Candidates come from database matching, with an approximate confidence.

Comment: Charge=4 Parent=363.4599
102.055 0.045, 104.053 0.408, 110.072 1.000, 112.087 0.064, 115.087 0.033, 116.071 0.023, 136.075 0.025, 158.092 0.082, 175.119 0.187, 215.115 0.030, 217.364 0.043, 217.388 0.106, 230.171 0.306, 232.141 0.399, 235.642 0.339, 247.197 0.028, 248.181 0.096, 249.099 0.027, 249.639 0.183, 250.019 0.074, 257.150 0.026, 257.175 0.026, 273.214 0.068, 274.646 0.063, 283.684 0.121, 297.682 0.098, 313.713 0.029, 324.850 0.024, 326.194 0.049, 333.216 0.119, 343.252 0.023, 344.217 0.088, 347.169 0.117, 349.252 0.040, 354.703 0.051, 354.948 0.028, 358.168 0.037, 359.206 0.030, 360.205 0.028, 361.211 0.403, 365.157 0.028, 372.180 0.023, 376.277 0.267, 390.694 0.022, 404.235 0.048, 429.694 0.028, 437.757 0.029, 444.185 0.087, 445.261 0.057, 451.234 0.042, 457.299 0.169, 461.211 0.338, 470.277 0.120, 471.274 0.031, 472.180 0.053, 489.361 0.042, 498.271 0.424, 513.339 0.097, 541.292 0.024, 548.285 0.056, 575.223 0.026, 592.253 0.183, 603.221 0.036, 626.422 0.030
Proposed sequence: [+229.1629]-NTNEHLHK[+229.1629] (near certain, 98%)
Modifications: a TMT 6/10/11-plex tag on the N-terminus and a TMT 6/10/11-plex tag on K8
Precursor error: +0.7 ppm
Explained intensity: 28%
Backbone bonds with an ion: 5 of 7
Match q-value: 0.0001
From protein: Dystonin (Dst, A0A8I6B4H4)
Protein positions: 1612-1619
Precursor neutral mass: 1449.810 Da
Stretches of unproven order: N3-H5
Ions assigned:
102.055  Imm-E
110.072  Imm-H
230.171  intact tag
257.175  y2 2+
313.713  y3 2+
344.217  b1
359.206  precursor-NH3 4+
376.277  y1
437.757  y5-H2O 2+
445.261  b2
513.339  y2
541.292  b3-H2O
626.422  y3

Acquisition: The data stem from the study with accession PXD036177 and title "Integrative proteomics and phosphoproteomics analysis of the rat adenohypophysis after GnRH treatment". The sample was sourced from Rattus norvegicus. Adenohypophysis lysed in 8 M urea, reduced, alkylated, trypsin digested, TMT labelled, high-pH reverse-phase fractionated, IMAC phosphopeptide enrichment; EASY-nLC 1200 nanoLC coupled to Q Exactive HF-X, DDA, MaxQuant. Recorded for this sample: material: adenohypophysis; multiplexed conditions: negative control and GnRH (gonadorelin) treated. Cleavage enzyme: trypsin. Precursor fragmentation: HCD.